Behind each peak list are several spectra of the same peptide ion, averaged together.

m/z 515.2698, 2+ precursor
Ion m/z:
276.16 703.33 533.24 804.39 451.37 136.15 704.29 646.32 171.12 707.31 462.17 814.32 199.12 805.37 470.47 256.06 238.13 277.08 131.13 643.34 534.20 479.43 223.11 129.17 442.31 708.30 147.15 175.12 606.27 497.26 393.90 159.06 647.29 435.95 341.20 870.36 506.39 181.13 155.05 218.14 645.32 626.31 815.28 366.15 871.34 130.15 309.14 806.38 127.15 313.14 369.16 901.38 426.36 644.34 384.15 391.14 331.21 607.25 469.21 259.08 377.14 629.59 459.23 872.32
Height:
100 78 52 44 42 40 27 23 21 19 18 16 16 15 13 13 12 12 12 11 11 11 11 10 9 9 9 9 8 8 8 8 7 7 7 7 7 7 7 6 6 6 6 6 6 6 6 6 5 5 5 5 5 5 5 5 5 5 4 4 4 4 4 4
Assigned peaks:
129.17 b2+
175.12 y1+
259.08 y2-NH3+
276.16 y2+
309.14 b4-H2O+
366.15 b5-H2O+
384.15 b5+
391.14 y3+
442.31 y9-H2O++
451.37 y9++
462.17 y4+
469.21 a6+
497.26 b6+
506.39 precursor-H2O++
533.24 y5+
534.20 y5+ M+1
646.32 y6+
647.29 y6+ M+1
703.33 y7+
704.29 y7+ M+1
804.39 y8+
805.37 y8+ M+1
901.38 y9+
First choice: AGPTGLAADTR (0.99)
Mods: none
Molecular formula: C42H72N14O16
Theoretical neutral mass: 1028.5251 Da
Intensity explained: 57%
Cleavages seen: 9 of 10

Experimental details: The origin of the sample is Zea mays. The method of fragmentation was HCD. Fragment tolerance: 0.5 m/z.